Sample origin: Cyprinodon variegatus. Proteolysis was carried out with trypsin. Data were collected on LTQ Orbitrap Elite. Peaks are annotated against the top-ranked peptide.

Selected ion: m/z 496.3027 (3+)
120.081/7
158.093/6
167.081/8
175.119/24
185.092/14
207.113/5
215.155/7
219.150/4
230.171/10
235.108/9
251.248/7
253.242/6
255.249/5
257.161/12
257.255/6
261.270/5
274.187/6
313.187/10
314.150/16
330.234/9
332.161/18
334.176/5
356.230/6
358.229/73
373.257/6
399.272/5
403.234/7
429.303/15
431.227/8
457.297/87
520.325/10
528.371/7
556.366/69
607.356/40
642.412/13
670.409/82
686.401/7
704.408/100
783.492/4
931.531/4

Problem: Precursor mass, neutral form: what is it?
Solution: 1485.886 Da = 3 × (m/z − 1.00728).

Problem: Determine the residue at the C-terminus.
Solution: R (arginine).

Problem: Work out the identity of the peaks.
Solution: imm. F = 120.081; y1-NH3 = 158.093; int PS-H2O = 167.081; y1 = 175.119; int PS = 185.092; int SF-CO = 207.113; intact tag = 230.171; int SF = 235.108; y2-NH3 = 257.161; y2 = 274.187; int VVN = 313.187; int PSF-H2O = 314.150; a1 = 330.234; int PSF = 332.161; int SFV = 334.176; y3-NH3 = 356.230; b1 = 358.229; y3 = 373.257; a2 = 429.303; int PSFV = 431.227; b2 = 457.297; y4 = 520.325; a3 = 528.371; b3 = 556.366; y5 = 607.356; a4 = 642.412; b4 = 670.409; y6-H2O = 686.401; y6 = 704.408; b5 = 783.492; y8 = 931.531

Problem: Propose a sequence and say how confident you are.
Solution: (+229.16)-QVVNIPSFVVR (high, 99%)